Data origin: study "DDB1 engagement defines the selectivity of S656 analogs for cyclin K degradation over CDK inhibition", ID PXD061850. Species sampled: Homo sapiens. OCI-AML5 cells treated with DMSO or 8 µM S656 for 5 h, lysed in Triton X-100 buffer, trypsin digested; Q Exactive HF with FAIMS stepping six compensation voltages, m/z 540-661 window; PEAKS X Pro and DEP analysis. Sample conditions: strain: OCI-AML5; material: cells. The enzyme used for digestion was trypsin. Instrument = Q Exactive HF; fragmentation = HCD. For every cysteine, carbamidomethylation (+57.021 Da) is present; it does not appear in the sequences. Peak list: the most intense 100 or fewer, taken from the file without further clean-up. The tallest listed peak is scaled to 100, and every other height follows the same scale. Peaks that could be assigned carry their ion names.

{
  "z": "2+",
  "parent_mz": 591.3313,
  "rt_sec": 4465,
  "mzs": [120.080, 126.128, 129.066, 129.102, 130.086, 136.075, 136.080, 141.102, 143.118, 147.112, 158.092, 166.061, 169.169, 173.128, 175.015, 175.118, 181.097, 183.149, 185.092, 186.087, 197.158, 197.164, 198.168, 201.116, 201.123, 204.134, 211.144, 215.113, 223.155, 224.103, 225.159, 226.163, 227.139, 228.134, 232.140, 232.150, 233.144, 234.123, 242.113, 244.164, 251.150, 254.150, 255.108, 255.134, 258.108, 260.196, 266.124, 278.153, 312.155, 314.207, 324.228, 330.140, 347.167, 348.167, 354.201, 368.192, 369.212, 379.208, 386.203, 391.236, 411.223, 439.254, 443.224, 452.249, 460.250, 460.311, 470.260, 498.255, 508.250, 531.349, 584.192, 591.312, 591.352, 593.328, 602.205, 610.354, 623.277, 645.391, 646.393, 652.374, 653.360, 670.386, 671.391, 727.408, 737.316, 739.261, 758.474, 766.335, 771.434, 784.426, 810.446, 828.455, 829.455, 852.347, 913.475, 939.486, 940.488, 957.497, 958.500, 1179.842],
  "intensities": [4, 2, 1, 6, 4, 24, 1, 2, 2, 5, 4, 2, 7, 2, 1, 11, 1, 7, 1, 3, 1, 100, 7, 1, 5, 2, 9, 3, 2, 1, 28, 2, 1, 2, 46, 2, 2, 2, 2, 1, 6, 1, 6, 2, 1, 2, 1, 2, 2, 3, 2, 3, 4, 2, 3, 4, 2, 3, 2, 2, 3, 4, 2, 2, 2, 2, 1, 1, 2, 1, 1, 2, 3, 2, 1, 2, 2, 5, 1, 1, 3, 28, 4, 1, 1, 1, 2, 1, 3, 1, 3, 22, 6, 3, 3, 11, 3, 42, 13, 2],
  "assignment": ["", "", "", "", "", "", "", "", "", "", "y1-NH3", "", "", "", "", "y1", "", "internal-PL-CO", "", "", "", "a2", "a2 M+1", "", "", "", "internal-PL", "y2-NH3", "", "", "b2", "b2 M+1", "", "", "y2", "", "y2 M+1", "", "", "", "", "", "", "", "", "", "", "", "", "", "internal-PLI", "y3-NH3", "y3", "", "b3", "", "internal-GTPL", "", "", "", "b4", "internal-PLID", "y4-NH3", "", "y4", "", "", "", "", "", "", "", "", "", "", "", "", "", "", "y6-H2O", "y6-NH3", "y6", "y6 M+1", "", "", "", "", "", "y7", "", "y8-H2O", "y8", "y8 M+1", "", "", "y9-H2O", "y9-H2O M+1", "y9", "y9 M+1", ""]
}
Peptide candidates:
1. (+26.02)-VVEGTPLIDGR (confidence 80%)
Observed mass: 1180.648 Da